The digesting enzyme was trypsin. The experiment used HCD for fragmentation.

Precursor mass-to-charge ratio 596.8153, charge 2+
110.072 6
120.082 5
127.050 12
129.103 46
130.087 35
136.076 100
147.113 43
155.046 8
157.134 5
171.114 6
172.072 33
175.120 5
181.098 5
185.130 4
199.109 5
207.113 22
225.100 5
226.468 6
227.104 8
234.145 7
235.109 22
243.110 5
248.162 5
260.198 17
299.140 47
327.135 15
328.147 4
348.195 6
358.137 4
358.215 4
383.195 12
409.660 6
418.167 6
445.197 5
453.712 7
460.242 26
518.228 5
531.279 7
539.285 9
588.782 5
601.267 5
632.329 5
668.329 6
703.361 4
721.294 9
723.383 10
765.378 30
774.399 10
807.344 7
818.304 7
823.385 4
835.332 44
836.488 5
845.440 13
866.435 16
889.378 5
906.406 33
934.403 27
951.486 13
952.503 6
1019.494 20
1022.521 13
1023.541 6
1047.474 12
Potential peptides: {"FSLAAEGEAGIK": 0.99}
Molecular formula: C53H85N13O18 | Cleavages seen: 6 of 11 | Precursor neutral mass: 1191.616 Da | Stretches of unproven order: F1-S2, E6-G10
Labelled peaks:
110.072 6 = ?
120.082 5 = F immonium
127.050 12 = ?
129.103 46 = y1-H2O
130.087 35 = y1-NH3
136.076 100 = ?
147.113 43 = y1
155.046 8 = ?
157.134 5 = ?
171.114 6 = ?
172.072 33 = ?
175.120 5 = ?
181.098 5 = ?
185.130 4 = ?
199.109 5 = ?
207.113 22 = a2
225.100 5 = ?
226.468 6 = ?
227.104 8 = ?
234.145 7 = ?
235.109 22 = b2
243.110 5 = ?
248.162 5 = ?
260.198 17 = y2
299.140 47 = ?
327.135 15 = ?
328.147 4 = ?
348.195 6 = b3
358.137 4 = ?
358.215 4 = ?
383.195 12 = ?
409.660 6 = ?
418.167 6 = ?
445.197 5 = ?
453.712 7 = ?
460.242 26 = ?
518.228 5 = ?
531.279 7 = ?
539.285 9 = ?
588.782 5 = ?
601.267 5 = ?
632.329 5 = ?
668.329 6 = ?
703.361 4 = y7
721.294 9 = ?
723.383 10 = ?
765.378 30 = ?
774.399 10 = y8
807.344 7 = ?
818.304 7 = ?
823.385 4 = ?
835.332 44 = ?
836.488 5 = ?
845.440 13 = y9
866.435 16 = ?
889.378 5 = ?
906.406 33 = ?
934.403 27 = ?
951.486 13 = ?
952.503 6 = ?
1019.494 20 = ?
1022.521 13 = ?
1023.541 6 = ?
1047.474 12 = ?